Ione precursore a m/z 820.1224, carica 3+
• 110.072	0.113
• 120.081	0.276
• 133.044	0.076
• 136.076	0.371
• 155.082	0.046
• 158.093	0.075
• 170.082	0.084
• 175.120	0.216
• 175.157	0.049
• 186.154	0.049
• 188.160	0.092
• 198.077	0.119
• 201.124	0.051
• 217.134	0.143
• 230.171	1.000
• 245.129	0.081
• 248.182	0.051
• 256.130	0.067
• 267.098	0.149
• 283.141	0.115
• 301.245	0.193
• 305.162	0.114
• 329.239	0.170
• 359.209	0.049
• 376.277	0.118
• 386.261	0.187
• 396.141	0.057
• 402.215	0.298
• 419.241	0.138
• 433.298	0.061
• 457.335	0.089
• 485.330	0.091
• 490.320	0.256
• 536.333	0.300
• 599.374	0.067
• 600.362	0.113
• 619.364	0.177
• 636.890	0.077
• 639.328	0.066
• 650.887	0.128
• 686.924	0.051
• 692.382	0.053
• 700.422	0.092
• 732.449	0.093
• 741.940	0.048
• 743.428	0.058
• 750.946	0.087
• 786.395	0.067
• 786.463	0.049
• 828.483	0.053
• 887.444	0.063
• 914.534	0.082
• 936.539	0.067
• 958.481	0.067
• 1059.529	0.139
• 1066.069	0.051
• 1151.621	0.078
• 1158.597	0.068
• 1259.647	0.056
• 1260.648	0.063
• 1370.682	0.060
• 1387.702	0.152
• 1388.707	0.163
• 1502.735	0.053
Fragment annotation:
y1	175.120
y3	419.241
y5	639.328
y6	786.395
y7	887.444
y8	958.481
y9	1059.529
y10	1158.597
y11	1259.647
y12	1387.702
y13	1502.735
b1	329.239
b2	386.261
b3	485.330
b4	599.374
b6^2	536.333
b7^2	600.362
b8^2	650.887
b9^2	700.422
b10^2	750.946
b11^2	786.463
y1-NH3	158.093
y2-NH3	305.162
y3-NH3	402.215
y4-NH3^2	283.141
y12-NH3	1370.682
b10-H2O^2	741.940
a1	301.245
a3	457.335
int(TV)	201.124
int(PF-CO)	217.134
int(PF)	245.129
Imm-F	120.081
Imm-Y	136.076
tag ion	230.171
y11 M+1	1260.648
y12 M+1	1388.707
Likeliest peptide: (+229.16)-VGVNK(+229.16)N(+0.98)QTVTATFGYPFR, probability 0.98
Modified residues: a TMT 6/10/11-plex tag on the N-terminus, a TMT 6/10/11-plex tag on K5 and deamidation on N6 | Molecular formula: C107[13C]8H178N26[15N]2O31 | Precursor error: +1.3 ppm | Matched intensity: 71% | Bonds covered: 15 of 17 | Precursor neutral mass: 2457.345 Da

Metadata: Biological source: Mus musculus. The sample: strain: C57BL/6J; material: pancreatic islets.